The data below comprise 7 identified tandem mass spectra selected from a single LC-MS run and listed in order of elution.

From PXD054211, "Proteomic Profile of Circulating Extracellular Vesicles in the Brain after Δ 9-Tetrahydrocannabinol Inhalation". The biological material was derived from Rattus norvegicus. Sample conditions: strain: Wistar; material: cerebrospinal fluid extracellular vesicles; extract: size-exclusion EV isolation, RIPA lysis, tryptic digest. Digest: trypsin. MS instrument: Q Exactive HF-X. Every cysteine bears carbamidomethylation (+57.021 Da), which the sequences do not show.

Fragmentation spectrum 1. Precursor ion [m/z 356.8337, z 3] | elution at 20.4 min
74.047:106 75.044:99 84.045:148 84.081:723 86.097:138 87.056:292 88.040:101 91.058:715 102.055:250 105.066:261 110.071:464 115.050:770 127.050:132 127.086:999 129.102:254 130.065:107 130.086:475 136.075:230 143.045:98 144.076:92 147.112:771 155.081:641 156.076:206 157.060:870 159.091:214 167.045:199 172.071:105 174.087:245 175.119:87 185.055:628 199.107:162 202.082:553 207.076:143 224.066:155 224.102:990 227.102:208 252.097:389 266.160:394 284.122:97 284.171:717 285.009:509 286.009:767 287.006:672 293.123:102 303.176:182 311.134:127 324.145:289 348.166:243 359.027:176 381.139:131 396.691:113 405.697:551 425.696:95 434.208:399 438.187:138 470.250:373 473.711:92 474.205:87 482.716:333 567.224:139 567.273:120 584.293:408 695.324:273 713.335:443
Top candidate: SNGPENWHK (0.99)
Error: +0.8 ppm; Matched intensity: 46%; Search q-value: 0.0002; Protein match: Carbonic anhydrase 2 (Ca2, P27139); Residues: 10-18; Order taken from the database: S1-N2
Annotated peaks: [(84.045, "E-H2O immonium"), (84.081, "K-NH3 immonium"), (87.056, "N immonium"), (102.055, "E immonium"), (110.071, "H immonium"), (129.102, "y1-H2O"), (130.086, "y1-NH3"), (147.112, "y1"), (159.091, "W immonium"), (174.087, "a2"), (185.055, "b2-NH3"), (202.082, "b2"), (266.160, "y2-H2O"), (284.122, "internal GPE"), (284.171, "y2"), (348.166, "y5-H2O 2+"), (396.691, "y6-H2O 2+"), (405.697, "y6 2+"), (425.696, "y7-NH3 2+"), (434.208, "y7 2+"), (438.187, "internal NWH"), (470.250, "y3"), (482.716, "y8-NH3 2+"), (584.293, "y4"), (695.324, "y5-H2O"), (713.335, "y5")]

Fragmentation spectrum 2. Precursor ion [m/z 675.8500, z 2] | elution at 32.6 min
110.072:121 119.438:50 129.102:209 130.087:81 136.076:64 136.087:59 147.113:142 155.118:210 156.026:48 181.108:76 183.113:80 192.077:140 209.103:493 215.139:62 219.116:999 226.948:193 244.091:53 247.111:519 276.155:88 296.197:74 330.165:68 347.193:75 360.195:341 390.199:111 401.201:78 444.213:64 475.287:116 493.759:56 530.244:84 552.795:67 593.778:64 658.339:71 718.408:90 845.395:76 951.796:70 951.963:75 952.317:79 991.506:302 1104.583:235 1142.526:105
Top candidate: M(ox)VLSADDKTNIK (0.90)
Error: -0.5 ppm; Matched intensity: 54%; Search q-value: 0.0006; Order taken from the database: M1-V2, S4-D6, D7-K8, T9-I11
Annotated peaks: [(129.102, "y1-H2O"), (130.087, "y1-NH3"), (147.113, "y1"), (183.113, "b2-CH4SO"), (219.116, "a2"), (247.111, "b2"), (296.197, "b3-CH4SO"), (360.195, "b3"), (475.287, "y4"), (552.795, "y10 2+"), (718.408, "y6"), (991.506, "y9"), (1104.583, "y10")]

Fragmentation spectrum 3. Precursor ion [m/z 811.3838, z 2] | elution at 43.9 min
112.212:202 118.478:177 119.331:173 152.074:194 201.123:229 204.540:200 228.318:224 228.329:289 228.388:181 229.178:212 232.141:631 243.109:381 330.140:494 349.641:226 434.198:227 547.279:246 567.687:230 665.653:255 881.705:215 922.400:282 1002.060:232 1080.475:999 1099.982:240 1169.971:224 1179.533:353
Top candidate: ISGGQVGTGCGTLSDGR (0.90)
Error: +0.3 ppm; Matched intensity: 53%; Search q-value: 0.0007; Protein match: Reelin (Reln, P58751); Residues: 1467-1483; Order taken from the database: I1-S2, G3-Q5, G7-T8, G9-T12, S14-D15, G16-R17
Annotated peaks: [(201.123, "b2"), (232.141, "y2"), (243.109, "internal GGQ"), (330.140, "y3-NH3"), (434.198, "y4"), (547.279, "y5"), (922.400, "y9"), (1080.475, "y11"), (1179.533, "y12")]

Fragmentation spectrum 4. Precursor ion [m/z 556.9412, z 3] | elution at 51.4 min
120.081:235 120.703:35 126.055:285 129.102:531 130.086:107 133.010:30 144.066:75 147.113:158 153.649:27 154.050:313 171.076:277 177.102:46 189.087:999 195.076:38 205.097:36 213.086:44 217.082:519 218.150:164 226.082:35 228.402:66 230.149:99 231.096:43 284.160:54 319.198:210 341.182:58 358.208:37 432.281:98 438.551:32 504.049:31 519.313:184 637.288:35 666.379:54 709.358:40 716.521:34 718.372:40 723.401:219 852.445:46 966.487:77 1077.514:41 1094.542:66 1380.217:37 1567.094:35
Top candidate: SEETKQNEGFSLTAK (0.99)
Error: +0.9 ppm; Matched intensity: 72%; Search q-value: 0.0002; Protein match: Complement C3 (C3, P01026); Residues: 1321-1335; Order taken from the database: S1-E2, E3-K5
Annotated peaks: [(120.081, "F immonium"), (129.102, "y1-H2O"), (130.086, "y1-NH3"), (147.113, "y1"), (177.102, "internal GF-CO"), (189.087, "a2"), (205.097, "internal GF"), (213.086, "internal ET-H2O"), (217.082, "b2"), (218.150, "y2"), (230.149, "internal TK"), (231.096, "internal ET"), (319.198, "y3"), (358.208, "internal TKQ"), (432.281, "y4"), (519.313, "y5"), (666.379, "y6"), (723.401, "y7"), (852.445, "y8"), (966.487, "y9"), (1077.514, "y10-NH3"), (1094.542, "y10")]

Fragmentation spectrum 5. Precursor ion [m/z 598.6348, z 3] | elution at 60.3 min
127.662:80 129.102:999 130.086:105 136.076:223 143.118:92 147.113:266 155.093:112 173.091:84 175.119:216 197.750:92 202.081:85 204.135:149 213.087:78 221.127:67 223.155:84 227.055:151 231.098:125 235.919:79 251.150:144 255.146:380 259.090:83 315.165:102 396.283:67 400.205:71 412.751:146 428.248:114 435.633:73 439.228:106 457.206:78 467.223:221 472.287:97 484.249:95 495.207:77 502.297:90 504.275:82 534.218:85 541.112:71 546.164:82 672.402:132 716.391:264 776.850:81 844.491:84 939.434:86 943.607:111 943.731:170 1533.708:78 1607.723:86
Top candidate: KLADDEDYKDVQNLK (0.99)
Error: -1.0 ppm; Matched intensity: 37%; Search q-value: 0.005; Protein match: Spectrin alpha chain, erythrocytic 1 (Spta1, D4A678); Residues: 601-615; Order taken from the database: K1-L2, A3-D4, D5-D7, D10-V11, Q12-L14
Annotated peaks: [(129.102, "y1-H2O"), (130.086, "y1-NH3"), (136.076, "Y immonium"), (147.113, "y1"), (428.248, "b4"), (457.206, "internal DVQN"), (502.297, "y4"), (504.275, "y8 2+"), (716.391, "y6"), (776.850, "y13 2+"), (844.491, "y7")]

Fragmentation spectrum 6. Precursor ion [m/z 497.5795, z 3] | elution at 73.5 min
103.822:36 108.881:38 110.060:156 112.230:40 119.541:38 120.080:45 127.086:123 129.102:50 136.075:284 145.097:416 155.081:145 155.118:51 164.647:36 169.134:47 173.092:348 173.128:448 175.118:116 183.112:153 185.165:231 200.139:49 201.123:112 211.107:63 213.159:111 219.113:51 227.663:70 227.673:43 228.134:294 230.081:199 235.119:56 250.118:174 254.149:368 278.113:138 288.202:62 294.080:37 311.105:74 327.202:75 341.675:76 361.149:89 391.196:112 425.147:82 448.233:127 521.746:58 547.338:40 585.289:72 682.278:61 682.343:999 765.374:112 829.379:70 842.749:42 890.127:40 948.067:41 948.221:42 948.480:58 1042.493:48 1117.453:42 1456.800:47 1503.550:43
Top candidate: ATVLNYM(ox)PHCIR (0.99)
Error: -0.2 ppm; Matched intensity: 74%; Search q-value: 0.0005; Order taken from the database: A1-T2, V3-Y6
Annotated peaks: [(136.075, "Y immonium"), (145.097, "a2"), (155.081, "b2-H2O"), (173.092, "b2"), (173.128, "internal TV-CO"), (175.118, "y1"), (183.112, "internal TV-H2O"), (185.165, "internal VL-CO"), (200.139, "internal LN-CO"), (201.123, "internal TV"), (213.159, "internal VL"), (228.134, "internal LN"), (235.119, "internal PH"), (250.118, "internal NY-CO"), (254.149, "b3-H2O"), (278.113, "internal NY"), (288.202, "y2"), (311.105, "internal YM(ox)"), (327.202, "internal VLN"), (341.675, "y5 2+"), (391.196, "internal LNY"), (425.147, "internal NYM(ox)"), (448.233, "y3"), (585.289, "y4"), (682.343, "y5"), (829.379, "y6"), (1042.493, "y8-CH4SO")]

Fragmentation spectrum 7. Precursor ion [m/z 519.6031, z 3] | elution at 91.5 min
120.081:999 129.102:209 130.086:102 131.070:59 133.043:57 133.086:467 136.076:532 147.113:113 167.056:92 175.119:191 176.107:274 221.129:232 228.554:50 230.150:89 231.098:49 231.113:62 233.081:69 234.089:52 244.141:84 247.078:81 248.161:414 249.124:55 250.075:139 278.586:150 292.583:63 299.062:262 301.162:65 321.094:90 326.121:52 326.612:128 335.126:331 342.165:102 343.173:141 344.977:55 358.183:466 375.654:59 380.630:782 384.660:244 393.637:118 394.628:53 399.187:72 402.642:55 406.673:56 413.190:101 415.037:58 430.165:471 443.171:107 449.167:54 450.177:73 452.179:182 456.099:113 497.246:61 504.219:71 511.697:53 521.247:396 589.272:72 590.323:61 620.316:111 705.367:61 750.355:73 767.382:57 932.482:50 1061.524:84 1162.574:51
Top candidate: FTEGVYRVELDTK (0.90)
Error: -0.5 ppm; Matched intensity: 29%; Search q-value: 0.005; Protein match: Transthyretin (Ttr, P02767); Residues: 84-96; Order taken from the database: G4-D11
Annotated peaks: [(120.081, "F immonium"), (129.102, "y1-H2O"), (130.086, "y1-NH3"), (136.076, "Y immonium"), (147.113, "y1"), (221.129, "a2"), (230.150, "y2-H2O"), (231.113, "b2-H2O"), (248.161, "y2"), (249.124, "b2"), (590.323, "y10 2+"), (705.367, "y12 2+")]